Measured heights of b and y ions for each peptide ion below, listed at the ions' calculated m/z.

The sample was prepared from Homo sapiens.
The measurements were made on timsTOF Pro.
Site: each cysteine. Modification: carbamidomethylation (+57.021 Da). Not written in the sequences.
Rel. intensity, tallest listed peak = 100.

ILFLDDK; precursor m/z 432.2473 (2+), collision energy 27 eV
productMz 262.140, i 37, annotation y2
productMz 377.167, i 83, annotation y3
productMz 490.251, i 87, annotation y4
productMz 637.319, i 79, annotation y5
productMz 717.382, i 44, annotation b6
productMz 750.403, i 100, annotation y6

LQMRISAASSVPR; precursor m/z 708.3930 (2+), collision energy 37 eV
productMz 529.292, i 100, annotation b4
productMz 545.304, i 100, annotation y5
productMz 616.341, i 41, annotation y6
productMz 642.376, i 62, annotation b5
productMz 687.378, i 68, annotation y7
productMz 887.495, i 89, annotation y9
productMz 1045.546, i 91, annotation b10
productMz 1144.614, i 24, annotation b11

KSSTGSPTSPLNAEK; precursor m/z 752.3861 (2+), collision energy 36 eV
productMz 303.166, i 41, annotation b3
productMz 404.214, i 54, annotation b4
productMz 548.267, i 52, annotation b6
productMz 671.372, i 67, annotation y6
productMz 746.368, i 36, annotation b8
productMz 833.400, i 100, annotation b9
productMz 859.452, i 84, annotation y8
productMz 956.505, i 29, annotation y9
productMz 1043.537, i 36, annotation y10
productMz 1375.670, i 47, annotation y14

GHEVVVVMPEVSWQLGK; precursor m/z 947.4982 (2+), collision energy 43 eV
productMz 324.130, i 85, annotation b3
productMz 423.199, i 43, annotation b4
productMz 445.277, i 52, annotation y4
productMz 522.267, i 94, annotation b5
productMz 621.336, i 55, annotation b6
productMz 631.356, i 57, annotation y5
productMz 718.388, i 39, annotation y6
productMz 720.404, i 83, annotation b7
productMz 817.457, i 60, annotation y7
productMz 851.444, i 10, annotation b8
productMz 946.499, i 14, annotation y8
productMz 948.497, i 73, annotation b9
productMz 1043.552, i 100, annotation y9
productMz 1174.593, i 52, annotation y10
productMz 1263.640, i 25, annotation b12
productMz 1273.661, i 25, annotation y11
productMz 1372.729, i 48, annotation y12

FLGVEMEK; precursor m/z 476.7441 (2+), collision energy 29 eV
productMz 261.160, i 61, annotation b2
productMz 276.155, i 35, annotation y2
productMz 318.181, i 37, annotation b3
productMz 407.196, i 25, annotation y3
productMz 536.238, i 47, annotation y4
productMz 546.292, i 20, annotation b5
productMz 635.307, i 70, annotation y5
productMz 692.328, i 100, annotation y6
productMz 805.412, i 69, annotation y7

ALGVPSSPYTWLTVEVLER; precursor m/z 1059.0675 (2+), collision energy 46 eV
productMz 242.150, i 100, annotation b3
productMz 304.162, i 73, annotation y2
productMz 341.218, i 83, annotation b4
productMz 525.303, i 98, annotation b6
productMz 645.357, i 90, annotation y5
productMz 744.425, i 59, annotation y6
productMz 958.557, i 67, annotation y8
productMz 973.499, i 43, annotation b10
productMz 1144.636, i 44, annotation y9
productMz 1159.578, i 48, annotation b11
productMz 1245.684, i 59, annotation y10
productMz 1505.800, i 44, annotation y12